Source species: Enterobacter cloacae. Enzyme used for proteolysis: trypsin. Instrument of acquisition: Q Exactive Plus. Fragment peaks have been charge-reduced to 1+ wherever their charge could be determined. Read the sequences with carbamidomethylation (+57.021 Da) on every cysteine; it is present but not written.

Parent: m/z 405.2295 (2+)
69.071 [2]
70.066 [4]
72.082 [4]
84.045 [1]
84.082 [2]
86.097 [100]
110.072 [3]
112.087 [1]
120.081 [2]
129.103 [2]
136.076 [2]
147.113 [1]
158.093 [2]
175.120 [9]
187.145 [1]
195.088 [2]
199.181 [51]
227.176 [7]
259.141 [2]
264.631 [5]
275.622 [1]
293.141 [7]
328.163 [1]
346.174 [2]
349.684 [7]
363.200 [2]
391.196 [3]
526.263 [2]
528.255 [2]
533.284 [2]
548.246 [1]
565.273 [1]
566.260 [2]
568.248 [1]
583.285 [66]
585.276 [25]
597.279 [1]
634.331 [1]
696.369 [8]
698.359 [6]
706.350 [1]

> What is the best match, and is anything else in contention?
LIGYSTR, 99%

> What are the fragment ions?
y1+ = 175.120; y3+ = 363.200; y4+ = 526.263; y5+ = 583.285; y6+ = 696.369; b2+ = 227.176; y1-NH3+ = 158.093; y2-NH3+ = 259.141; y3-NH3+ = 346.174; y5-H2O+ = 565.273; y5-NH3+ = 566.260; a2+ = 199.181; L/I immonium = 86.097; R-NH3 immonium = 112.087; Y immonium = 136.076